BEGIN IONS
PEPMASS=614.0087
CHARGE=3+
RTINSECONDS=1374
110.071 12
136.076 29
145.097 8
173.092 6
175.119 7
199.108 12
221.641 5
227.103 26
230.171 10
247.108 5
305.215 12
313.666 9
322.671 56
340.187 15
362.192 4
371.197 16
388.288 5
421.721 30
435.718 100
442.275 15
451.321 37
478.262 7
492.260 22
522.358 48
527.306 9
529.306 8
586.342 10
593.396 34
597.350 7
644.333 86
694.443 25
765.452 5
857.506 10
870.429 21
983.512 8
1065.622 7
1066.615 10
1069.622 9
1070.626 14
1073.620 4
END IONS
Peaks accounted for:
  451.32 y1
  522.36 y2
  593.40 y3
  694.44 y4
  857.51 y5
  442.28 b1
  221.64 b1²⁺
  529.31 b2
  644.33 b3
  322.67 b3²⁺
  371.20 b4²⁺
  870.43 b5
  435.72 b5²⁺
  983.51 b6
  492.26 b6²⁺
  313.67 b3-H2O²⁺
  362.19 b4-H2O²⁺
  145.10 internal-TA-CO
  173.09 internal-TA
  199.11 internal-PE-CO
  227.10 internal-PE
  340.19 internal-PEL
  110.07 imm H
  136.08 imm Y
  305.22 whole tag
Top candidate: [TMTpro]-HSDPELYTAAK[TMTpro]
How sure: 99%
Modifications: a TMTpro tag on the N-terminus and a TMTpro tag on K11
Molecular formula: C70[13C]14H132N16[15N]4O25
Intensity explained: 82%
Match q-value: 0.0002
Protein match: Kelch repeat and BTB domain-containing protein 4 (KBTBD4, Q9NVX7)
Residues: 173-183
Measured neutral mass: 1839.004 Da
Order not shown by the fragments: none

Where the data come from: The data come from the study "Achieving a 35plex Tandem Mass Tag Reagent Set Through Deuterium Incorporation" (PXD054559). In terms of species, the sample is from Homo sapiens. Cell lysis in 8 M urea/EPPS, reduction (TCEP), alkylation (iodoacetamide), chloroform-methanol precipitation, Lys-C/trypsin digestion, TMTpro/TMTproD labelling with bridge channel, pooling, Sep-Pak desalting; Orbitrap Exploris 480 / Eclipse LC-MS/MS. Sample conditions: material: cells. Proteins were proteolysed with trypsin. Fragmentation used: HCD.